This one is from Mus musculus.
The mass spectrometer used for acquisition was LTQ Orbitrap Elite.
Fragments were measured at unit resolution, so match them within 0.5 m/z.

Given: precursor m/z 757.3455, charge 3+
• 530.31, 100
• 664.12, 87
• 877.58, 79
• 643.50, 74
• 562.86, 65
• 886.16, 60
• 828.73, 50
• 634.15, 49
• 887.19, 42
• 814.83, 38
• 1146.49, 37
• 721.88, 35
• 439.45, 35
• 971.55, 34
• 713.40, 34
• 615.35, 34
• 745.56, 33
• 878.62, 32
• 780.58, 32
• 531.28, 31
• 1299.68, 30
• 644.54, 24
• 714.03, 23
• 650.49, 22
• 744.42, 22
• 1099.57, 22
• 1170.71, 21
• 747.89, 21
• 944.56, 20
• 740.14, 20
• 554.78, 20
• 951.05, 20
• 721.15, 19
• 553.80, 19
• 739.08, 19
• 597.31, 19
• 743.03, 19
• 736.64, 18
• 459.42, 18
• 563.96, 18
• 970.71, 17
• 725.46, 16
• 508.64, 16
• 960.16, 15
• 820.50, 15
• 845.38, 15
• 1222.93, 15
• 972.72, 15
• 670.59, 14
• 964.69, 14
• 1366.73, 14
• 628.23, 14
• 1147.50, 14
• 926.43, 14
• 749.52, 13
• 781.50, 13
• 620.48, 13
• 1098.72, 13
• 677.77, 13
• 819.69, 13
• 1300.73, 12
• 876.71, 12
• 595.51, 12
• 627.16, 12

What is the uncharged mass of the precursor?
In daltons, 2269.015, from (m/z − 1.00728) × 3.

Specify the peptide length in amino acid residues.
20 residues in total.

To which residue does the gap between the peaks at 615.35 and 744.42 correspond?
Measured gap 129.07 versus residue mass 129.04: a match to glutamate (E).

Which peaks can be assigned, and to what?
ion	m/z
y4	459.42
y5	530.31
y6	643.50
y7	780.58
y8	877.58
y8^2+	439.45
y9	964.69
y10^2+	562.86
y11^2+	620.48
y12^2+	664.12
y13^2+	713.40
y15^2+	828.73
y16^2+	886.16
b5	615.35
b6	744.42
b7	845.38
b8	944.56
b10	1146.49
b5-18	597.31
b8-18	926.43
y5 iso1	531.28
y6 iso1	644.54
y7 iso1	781.50
y8 iso1	878.62
b10 iso1	1147.50

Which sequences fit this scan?
(-nh3)-QMEKDETVSDC(cam)SPHIANIGR, probability 0.99

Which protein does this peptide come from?
F-actin-capping protein subunit beta (Capzb, P47757), residues 196 to 215.